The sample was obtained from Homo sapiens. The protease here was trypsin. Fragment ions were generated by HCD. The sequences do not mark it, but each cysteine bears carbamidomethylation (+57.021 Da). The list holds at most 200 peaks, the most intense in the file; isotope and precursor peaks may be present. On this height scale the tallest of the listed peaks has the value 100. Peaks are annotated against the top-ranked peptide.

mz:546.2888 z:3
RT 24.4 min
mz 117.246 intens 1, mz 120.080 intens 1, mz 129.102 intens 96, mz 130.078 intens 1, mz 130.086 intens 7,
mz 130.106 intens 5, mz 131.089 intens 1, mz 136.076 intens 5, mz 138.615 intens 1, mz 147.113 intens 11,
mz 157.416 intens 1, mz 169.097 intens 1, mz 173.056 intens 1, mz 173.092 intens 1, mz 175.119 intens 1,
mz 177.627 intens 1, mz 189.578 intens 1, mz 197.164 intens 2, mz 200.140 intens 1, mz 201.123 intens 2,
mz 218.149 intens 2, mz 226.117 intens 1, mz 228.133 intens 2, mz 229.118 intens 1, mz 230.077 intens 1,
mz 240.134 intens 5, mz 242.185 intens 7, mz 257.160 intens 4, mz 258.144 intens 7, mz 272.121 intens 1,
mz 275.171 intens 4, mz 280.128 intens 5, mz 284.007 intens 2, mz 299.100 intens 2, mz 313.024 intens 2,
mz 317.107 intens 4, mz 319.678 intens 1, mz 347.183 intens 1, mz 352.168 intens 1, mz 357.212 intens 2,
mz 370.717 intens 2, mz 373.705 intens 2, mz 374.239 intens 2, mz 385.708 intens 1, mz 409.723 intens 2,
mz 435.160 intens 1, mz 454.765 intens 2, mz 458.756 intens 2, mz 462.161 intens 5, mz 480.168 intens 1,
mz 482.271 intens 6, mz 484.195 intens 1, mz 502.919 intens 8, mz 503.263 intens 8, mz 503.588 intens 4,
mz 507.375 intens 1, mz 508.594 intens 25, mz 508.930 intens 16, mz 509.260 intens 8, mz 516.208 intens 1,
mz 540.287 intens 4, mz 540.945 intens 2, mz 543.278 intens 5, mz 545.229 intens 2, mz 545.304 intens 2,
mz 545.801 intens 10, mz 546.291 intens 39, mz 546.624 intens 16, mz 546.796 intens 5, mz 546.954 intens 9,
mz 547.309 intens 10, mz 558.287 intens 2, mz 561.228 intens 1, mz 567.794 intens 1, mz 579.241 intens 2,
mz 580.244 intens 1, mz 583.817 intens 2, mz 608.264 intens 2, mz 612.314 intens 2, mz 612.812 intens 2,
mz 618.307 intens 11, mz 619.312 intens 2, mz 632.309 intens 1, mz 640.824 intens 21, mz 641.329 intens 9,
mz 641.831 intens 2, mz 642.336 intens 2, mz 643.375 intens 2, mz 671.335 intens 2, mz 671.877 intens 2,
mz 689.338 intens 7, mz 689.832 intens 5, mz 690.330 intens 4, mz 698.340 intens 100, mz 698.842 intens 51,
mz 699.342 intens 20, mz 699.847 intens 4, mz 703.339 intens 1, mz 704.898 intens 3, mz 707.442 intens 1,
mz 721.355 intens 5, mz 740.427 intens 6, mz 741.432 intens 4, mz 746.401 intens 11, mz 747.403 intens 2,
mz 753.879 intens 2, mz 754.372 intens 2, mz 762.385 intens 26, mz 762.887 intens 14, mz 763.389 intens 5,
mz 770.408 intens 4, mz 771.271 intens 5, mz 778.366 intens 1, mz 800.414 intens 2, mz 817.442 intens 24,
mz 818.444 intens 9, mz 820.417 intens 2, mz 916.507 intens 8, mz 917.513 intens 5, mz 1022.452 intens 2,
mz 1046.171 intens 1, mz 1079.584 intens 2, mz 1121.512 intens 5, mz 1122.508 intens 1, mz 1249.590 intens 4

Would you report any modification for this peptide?
No, none to report.

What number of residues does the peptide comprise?
Its length is 15 residues.

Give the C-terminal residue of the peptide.
Lysine [K].

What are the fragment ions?
y1+ +K (147.113), y2+ +Q (275.171), y3+ +V (374.239), y5+ +DE (618.307), y6+ +K (746.401), y6++ (373.705), y7+ +A (817.442), y8+ +V (916.507), y8++ (458.756), y9++ +Y (540.287), y11++ +GS (612.314), y12++ +G (640.824), y13++ +D (698.340), y14++ +K (762.385), y14+++ (508.594), b2+ +IK (242.185), b3+ +D (357.212), b6+ +GGS (558.287), b7+ +Y (721.355), b8+ +V (820.417), b11++ +AKD (567.794), b12++ +E (632.309), y1-H2O+ (129.102), y1-NH3+ (130.086), y2-H2O+ (257.160), y2-NH3+ (258.144), y7-NH3+ (800.414), y13-H2O++ (689.338), y14-NH3++ (753.879), b7-H2O+ (703.339), parent+++ (546.291), internal DG (173.056), internal AK (200.140), internal EV-CO (201.123), internal VQ (228.133), internal EV (229.118), internal DGG (230.077), internal DGGS (317.107), Imm-Y (136.076), y1-H2O+ iso1 (130.106), y1-NH3+ iso1 (131.089), y14+++ iso1 (508.930), y14+++ iso2 (509.260), parent+++ iso1 (546.624), parent+++ iso2 (546.954), y11++ iso1 (612.812), y5+ iso1 (619.312), y12++ iso1 (641.329), y12++ iso2 (641.831), y12++ iso3 (642.336), y13++ iso1 (698.842), y13++ iso2 (699.342), y13++ iso3 (699.847), y6+ iso1 (747.403), y14++ iso1 (762.887), y14++ iso2 (763.389), y7+ iso1 (818.444), y8+ iso1 (917.513)

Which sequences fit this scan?
IKDGGSYVAKDEVQK (very strong, 99%)